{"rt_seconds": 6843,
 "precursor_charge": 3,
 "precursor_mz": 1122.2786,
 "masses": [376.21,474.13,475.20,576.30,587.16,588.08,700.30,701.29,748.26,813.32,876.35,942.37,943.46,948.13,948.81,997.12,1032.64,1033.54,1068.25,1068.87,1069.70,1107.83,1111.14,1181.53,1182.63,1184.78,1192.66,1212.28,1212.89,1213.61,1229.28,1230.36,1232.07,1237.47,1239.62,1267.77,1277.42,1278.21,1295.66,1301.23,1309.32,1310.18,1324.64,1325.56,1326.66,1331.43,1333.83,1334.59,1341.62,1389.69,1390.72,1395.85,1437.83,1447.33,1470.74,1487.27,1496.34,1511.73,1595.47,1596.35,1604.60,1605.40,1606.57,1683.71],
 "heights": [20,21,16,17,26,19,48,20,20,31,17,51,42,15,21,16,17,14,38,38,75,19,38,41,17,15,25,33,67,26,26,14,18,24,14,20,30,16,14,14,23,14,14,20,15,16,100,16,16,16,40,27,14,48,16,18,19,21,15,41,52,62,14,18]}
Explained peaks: no ion series assigned
Peptide: no reliable match
Measured neutral mass: 3363.814 Da

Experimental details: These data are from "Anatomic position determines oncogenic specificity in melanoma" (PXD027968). This sample is of Homo sapiens origin. Sample conditions: strain: WM3918; material: melanoma cells; genotype: CRKL overexpression; extract: anti-V5 immunoprecipitation; multiplexed groups: V5-tagged CRKL bait (6 replicates) and untagged CRKL control (5 replicates). The enzyme used for digestion was trypsin. Instrument used: Orbitrap Fusion Lumos. Fragmentation used: CID. Expect fragment mass errors of up to 0.5 m/z.